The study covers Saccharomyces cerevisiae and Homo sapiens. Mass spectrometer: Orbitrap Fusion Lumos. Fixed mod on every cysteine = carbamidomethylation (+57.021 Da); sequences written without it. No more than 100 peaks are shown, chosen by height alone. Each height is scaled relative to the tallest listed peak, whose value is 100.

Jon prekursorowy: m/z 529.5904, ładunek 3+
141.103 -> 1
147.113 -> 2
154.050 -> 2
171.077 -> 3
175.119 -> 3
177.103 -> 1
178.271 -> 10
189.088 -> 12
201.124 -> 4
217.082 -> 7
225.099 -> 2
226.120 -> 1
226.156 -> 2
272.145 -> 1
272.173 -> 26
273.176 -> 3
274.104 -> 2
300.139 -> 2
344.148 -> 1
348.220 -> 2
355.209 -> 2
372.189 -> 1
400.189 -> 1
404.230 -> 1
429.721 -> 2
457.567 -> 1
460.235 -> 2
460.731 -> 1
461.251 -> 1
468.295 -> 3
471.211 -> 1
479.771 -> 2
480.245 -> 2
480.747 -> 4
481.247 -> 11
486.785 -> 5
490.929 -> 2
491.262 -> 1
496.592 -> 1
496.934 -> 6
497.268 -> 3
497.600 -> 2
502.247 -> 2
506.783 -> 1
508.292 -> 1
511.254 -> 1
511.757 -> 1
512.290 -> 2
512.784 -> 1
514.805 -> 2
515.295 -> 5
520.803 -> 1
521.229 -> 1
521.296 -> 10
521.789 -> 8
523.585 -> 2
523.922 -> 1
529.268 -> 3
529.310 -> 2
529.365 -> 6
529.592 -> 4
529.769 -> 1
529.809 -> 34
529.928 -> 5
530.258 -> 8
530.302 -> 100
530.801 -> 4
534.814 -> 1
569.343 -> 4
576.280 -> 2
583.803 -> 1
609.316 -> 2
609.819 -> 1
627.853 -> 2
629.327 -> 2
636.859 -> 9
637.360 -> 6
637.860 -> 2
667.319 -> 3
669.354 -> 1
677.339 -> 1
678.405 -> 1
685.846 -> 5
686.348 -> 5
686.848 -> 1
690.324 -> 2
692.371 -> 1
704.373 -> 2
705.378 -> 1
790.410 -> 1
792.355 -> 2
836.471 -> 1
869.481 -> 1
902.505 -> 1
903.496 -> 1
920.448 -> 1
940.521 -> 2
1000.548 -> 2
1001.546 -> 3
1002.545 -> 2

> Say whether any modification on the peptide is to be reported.
Yes, it carries phosphorylation on T12.

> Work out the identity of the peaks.
175.119 -> y1, 189.088 -> a2, 217.082 -> b2, 272.173 -> y2, 273.176 -> y2 13C, 274.104 -> b3, 355.209 -> y3-H3PO4, 372.189 -> internal KAGD, 404.230 -> internal GFKA, 457.567 -> y12^3, 460.731 -> b9^2, 468.295 -> y4-H3PO4, 496.934 -> p-H3PO4^3, 497.268 -> p-H3PO4^3 13C, 497.600 -> p-H3PO4^3 13C2, 502.247 -> b10-H2O^2, 511.254 -> b10^2, 511.757 -> b10^2 13C, 523.585 -> p-H2O^3, 523.922 -> p-H2O^3 13C, 529.592 -> p^3, 529.928 -> p^3 13C, 530.258 -> p^3 13C2, 534.814 -> y10-H3PO4^2, 569.343 -> y5-H3PO4, 583.803 -> y10^2, 609.316 -> b12-H3PO4^2, 609.819 -> b12-H3PO4^2 13C, 636.859 -> y12-H3PO4^2, 637.360 -> y12-H3PO4^2 13C, 637.860 -> y12-H3PO4^2 13C2, 667.319 -> y5, 685.846 -> y12^2, 686.348 -> y12^2 13C, 686.848 -> y12^2 13C2, 792.355 -> b8, 869.481 -> y8-H3PO4, 920.448 -> b9, 940.521 -> y9-H3PO4

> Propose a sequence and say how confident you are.
SEGFKAGDKTLT[Phospho]PR - 0.99